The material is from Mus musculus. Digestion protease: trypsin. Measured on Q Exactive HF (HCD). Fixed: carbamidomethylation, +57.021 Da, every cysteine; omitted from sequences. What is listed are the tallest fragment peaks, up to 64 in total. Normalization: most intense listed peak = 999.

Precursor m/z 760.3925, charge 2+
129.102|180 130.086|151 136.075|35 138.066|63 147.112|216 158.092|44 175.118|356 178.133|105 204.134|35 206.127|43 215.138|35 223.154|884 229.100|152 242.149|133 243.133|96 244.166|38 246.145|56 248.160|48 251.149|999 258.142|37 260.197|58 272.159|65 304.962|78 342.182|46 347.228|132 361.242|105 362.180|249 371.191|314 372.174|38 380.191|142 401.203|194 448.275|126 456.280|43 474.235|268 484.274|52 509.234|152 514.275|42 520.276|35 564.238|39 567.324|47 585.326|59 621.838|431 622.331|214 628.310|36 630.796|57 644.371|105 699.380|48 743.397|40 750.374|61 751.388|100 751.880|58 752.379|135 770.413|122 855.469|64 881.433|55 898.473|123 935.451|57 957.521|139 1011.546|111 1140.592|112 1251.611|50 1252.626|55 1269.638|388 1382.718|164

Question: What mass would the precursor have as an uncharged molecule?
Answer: By the relation M = (m/z − 1.00728) × 2, M is 1518.770 Da.

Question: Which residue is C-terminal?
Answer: K, that is, lysine.

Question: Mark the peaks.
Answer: 251.149 [b2], 223.154 [a2], 1269.638 [y11], 371.191 [internal ELQ], 362.180 [b3-H2O], 147.112 [y1], 129.102 [y1-H2O], 1382.718 [y12], 509.234 [b4], 130.086 [y1-NH3], 380.191 [b3], 242.149 [internal LQ], 347.228 [y3], 448.275 [y4], 898.473 [y8], 770.413 [y7], 1140.592 [y10], 1011.546 [y9], 751.388 [precursor-H2O++], 243.133 [internal LE], 750.374 [b6], 585.326 [y5], 260.197 [y2], 751.880 [precursor-NH3++], 630.796 [b11++], 935.451 [b8], 881.433 [y8-NH3], 1252.626 [y11-NH3], 1251.611 [y11-H2O], 699.380 [y6], 567.324 [y5-H2O], 372.174 [internal LEE], 215.138 [internal LE-CO]

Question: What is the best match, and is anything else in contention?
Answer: {"HLEELQANHTSLK": "99%"}

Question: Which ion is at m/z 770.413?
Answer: The signal at m/z 770.413 is annotated y7: the last 7 residues (ANHTSLK), charge 1+.

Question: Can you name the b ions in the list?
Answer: b2, b3, b4, b6, b8 and b11.

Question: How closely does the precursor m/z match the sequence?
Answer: The m/z should be 760.3968 in theory, so the error is -5.7 ppm.

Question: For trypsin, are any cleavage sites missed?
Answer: Missed sites: 0.